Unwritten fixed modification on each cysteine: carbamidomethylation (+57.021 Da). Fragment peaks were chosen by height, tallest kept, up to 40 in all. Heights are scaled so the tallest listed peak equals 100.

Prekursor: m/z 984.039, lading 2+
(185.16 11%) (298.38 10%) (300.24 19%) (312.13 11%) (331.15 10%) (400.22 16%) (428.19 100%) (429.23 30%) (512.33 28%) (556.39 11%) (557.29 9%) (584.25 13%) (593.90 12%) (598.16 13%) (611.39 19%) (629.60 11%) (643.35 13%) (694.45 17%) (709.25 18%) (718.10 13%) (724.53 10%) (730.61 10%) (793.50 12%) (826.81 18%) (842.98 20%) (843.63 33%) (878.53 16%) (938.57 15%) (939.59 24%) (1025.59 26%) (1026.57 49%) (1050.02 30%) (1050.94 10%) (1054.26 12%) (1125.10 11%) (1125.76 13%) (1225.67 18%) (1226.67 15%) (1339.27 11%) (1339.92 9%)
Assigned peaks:
300.24 b3
331.15 y3
428.19 y4
429.23 y4 M+1
611.39 b6-18 or y6-17
629.60 b6
724.53 b7-18
843.63 b8
938.57 y10
1025.59 y11
1225.67 y13
1226.67 y13 M+1
1339.92 b14
Candidate peptides:
  VSLDTLLTVSPAAAAEPPSK - 99%
Mods: none
Matched intensity: 42%
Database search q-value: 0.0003
Precursor neutral mass: 1966.063 Da

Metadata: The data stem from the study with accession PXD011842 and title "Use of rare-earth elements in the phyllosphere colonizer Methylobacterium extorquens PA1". Sample origin: Methylorubrum extorquens PA1. Digestion: trypsin. Precursors were fragmented using HCD; instrument: Orbitrap Fusion. Fragment masses are of low resolution, good to about 0.5 m/z.